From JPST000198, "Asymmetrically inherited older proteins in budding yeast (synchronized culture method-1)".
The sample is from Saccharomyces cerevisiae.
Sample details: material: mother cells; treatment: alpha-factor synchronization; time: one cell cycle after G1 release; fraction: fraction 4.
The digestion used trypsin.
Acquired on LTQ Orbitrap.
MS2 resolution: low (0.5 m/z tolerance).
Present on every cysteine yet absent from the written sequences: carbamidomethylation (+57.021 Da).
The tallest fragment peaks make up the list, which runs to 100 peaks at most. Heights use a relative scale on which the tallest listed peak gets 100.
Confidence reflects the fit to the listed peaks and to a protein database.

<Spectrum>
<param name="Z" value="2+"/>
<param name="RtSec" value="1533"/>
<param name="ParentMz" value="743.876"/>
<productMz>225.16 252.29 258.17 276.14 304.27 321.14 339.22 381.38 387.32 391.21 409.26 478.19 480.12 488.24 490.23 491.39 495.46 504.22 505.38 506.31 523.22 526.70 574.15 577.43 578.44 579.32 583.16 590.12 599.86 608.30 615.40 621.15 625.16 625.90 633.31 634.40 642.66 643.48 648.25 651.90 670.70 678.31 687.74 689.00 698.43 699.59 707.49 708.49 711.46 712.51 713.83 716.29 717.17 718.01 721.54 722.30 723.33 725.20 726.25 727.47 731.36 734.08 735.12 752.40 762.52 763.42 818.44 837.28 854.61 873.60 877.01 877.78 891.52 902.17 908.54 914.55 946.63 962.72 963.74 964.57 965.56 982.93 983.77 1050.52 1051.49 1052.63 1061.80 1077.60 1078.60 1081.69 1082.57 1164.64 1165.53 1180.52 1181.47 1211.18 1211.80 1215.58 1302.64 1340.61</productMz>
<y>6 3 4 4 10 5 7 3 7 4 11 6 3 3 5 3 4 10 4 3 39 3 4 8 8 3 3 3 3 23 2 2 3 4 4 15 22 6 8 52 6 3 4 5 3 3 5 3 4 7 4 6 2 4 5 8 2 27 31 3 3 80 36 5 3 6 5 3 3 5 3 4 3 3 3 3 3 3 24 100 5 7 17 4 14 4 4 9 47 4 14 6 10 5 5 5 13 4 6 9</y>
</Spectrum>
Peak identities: 752.40 (y6+) | 964.57 (y8+ +PD) | 1078.60 (y9+ +N) | 1215.58 (y10+ +H) | 608.30 (y10++) | 1302.64 (y11+ +S) | 651.90 (y11++) | 409.26 (b4+) | 523.22 (b5+ +N) | 391.21 (b4-H2O+) | 965.56 (y8+ isotope)
Best match: AISHNPDLEVEEK(+6.02)
Assignment confidence: 0.99
Alternative assignments: n/a
Theoretical neutral mass: 1485.7407 Da
Share of listed intensity explained: 32%
Backbone bonds with an ion: 5 of 12
Protein match: Essential for maintenance of the cell wall protein 1 (EMW1, P42842)
Residues: 821-833
Precursor neutral mass: 1485.737 Da
Order taken from the database: A1-I2, P6-D7, L8-K13